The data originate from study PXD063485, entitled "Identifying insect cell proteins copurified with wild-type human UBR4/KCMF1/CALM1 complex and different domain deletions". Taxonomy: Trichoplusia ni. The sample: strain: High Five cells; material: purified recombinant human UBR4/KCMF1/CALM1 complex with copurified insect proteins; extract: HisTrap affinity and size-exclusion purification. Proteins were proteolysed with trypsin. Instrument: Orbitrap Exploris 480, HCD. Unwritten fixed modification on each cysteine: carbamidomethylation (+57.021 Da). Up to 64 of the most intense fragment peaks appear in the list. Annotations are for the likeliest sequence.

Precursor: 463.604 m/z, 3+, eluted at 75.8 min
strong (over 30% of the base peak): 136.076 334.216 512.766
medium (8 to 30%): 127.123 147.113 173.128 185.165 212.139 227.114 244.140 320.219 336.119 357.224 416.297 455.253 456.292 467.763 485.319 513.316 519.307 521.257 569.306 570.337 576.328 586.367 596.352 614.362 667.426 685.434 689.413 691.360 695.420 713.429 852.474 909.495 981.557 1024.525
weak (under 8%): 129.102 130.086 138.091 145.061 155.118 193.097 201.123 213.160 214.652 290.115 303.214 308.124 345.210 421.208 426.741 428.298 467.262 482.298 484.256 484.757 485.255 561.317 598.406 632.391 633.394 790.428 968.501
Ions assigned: 147.113 is y1 +K, 521.257 is y5, 691.360 is y7 +GL, 790.428 is y8 +V, 213.160 is b2 +LV, 129.102 is y1-H2O, 130.086 is y1-NH3, 482.298 is b5-H2O, 185.165 is a2
Rank 1: LVTVSVVGLSGTEK
Conf.: fairly high, 90%
Competing matches: none
Formula: C61H109N15O21 | Explained intensity: 10% | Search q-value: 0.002 | Taxon: Trichoplusia ni | Observed mass: 1387.790 Da | Order not fixed by the main ion series: L1-V2, T3-V6, G8-L9, S10-E13